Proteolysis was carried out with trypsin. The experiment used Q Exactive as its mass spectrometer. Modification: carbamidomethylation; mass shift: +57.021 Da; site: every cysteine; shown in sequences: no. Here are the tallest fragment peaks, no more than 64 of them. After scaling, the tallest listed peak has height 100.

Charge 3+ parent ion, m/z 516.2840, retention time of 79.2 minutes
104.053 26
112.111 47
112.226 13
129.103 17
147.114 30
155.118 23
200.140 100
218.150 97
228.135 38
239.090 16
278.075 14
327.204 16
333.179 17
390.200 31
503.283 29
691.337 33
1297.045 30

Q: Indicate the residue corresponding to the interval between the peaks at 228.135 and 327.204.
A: Subtraction gives 99.069, which matches the residue mass of valine (V) (99.068).

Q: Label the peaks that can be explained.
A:
  104.053 immonium M
  129.103 y1-H2O
  147.114 y1
  200.140 a2
  218.150 y2
  228.135 b2
  327.204 b3
  333.179 y3
  390.200 y4
  503.283 y5

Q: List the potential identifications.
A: NIVLAMLTGMIGDAK, probability 99%

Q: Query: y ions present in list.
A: y1, y2, y3, y4 and y5.

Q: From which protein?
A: DHH super (TPE_0165, S6A2I0, Treponema pedis), residues 195 to 209.

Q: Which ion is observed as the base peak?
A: At m/z 200.140 the ion is a2, which denotes the first 2 residues (NI), charge 1+, minus CO.

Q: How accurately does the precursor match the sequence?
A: theoretical_mz=516.2826; error=+2.8 ppm.